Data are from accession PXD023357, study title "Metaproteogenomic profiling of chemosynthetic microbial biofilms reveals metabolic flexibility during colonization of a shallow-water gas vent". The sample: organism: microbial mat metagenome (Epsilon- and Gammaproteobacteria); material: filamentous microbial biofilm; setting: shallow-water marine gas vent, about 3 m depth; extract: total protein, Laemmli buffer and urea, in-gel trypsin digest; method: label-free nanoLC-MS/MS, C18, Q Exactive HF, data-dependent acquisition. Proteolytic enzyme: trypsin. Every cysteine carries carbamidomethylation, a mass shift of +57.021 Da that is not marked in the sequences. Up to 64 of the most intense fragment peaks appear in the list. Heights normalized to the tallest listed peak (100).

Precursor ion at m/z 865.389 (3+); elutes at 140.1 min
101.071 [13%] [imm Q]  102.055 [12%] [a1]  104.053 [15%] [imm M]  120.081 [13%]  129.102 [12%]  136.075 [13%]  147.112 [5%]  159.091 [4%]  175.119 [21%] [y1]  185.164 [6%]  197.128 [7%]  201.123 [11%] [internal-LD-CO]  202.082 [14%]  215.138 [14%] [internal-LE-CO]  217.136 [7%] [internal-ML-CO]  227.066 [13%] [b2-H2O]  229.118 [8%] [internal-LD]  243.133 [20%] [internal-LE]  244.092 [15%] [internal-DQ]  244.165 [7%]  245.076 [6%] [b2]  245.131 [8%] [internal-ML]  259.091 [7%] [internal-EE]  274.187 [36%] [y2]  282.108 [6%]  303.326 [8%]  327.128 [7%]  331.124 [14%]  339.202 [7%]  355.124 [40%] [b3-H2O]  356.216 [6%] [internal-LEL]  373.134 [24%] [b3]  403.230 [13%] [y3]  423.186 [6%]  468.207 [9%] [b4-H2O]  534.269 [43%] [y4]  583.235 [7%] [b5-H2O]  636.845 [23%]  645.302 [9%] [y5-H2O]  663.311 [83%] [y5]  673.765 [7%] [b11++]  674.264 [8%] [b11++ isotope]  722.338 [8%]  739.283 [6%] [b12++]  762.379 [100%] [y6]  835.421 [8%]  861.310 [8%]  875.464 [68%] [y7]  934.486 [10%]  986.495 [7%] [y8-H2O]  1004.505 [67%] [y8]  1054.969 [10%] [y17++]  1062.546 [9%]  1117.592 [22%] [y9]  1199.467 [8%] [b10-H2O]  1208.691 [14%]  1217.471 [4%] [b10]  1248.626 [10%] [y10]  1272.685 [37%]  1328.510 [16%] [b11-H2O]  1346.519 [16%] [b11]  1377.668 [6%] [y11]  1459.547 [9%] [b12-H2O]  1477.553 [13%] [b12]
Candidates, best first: {"EDQLDDEDKEEMLELVEMEVR": "very high"}
Modified residues: none
Elemental formula: C106H172N26O45S2
Intensity explained: 77%
Bond coverage: 14 of 20